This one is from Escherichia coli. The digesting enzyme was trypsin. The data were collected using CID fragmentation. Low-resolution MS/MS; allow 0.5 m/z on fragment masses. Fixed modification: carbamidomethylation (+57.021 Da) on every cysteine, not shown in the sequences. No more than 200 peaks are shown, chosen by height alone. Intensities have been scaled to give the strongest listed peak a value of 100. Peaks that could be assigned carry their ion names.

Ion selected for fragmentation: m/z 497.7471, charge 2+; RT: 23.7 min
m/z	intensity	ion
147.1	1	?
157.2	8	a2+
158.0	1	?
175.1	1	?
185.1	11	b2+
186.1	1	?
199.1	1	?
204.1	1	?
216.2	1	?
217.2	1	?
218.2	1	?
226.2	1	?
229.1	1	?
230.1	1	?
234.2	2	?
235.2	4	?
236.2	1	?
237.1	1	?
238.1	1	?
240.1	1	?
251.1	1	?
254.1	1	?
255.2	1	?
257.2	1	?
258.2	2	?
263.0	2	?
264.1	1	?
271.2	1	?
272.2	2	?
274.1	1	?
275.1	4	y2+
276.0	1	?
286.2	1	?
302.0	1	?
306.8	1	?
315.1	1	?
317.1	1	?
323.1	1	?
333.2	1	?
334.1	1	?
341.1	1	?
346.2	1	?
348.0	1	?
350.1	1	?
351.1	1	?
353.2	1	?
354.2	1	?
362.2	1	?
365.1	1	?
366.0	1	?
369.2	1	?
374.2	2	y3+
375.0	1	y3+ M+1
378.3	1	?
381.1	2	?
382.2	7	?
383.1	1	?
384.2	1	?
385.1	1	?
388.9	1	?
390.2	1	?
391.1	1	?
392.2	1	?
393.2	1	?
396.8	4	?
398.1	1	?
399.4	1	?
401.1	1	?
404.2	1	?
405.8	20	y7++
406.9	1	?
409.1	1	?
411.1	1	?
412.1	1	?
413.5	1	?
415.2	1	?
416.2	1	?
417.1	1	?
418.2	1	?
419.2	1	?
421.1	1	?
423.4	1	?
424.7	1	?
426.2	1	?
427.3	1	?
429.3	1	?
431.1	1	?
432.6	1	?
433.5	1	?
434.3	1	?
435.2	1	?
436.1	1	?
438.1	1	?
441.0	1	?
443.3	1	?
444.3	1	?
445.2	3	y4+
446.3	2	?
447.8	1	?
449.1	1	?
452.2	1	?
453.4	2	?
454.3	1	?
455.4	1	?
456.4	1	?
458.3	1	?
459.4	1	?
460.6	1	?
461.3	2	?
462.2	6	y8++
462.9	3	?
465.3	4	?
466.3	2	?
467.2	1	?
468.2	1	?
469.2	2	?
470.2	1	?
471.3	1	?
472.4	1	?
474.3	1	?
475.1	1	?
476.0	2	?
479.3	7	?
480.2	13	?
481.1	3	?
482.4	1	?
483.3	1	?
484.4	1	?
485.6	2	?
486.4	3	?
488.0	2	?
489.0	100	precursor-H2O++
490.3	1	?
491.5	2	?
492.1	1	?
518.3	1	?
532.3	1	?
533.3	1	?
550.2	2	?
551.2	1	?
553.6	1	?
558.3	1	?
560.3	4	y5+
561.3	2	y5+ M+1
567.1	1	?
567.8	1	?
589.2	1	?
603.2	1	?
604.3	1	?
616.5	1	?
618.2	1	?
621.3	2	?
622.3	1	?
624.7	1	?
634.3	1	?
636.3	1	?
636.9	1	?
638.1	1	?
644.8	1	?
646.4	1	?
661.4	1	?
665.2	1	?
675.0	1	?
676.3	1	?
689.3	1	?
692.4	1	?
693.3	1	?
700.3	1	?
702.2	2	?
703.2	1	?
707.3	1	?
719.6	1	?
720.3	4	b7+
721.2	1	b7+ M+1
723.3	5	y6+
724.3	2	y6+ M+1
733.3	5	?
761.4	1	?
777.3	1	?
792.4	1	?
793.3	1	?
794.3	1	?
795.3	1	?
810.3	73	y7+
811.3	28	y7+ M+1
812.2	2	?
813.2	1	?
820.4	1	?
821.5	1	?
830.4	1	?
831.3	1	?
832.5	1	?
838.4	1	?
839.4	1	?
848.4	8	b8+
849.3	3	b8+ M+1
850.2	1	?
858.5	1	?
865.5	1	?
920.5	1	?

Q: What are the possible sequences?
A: {"ALSM(diox)DAVQK": 0.90}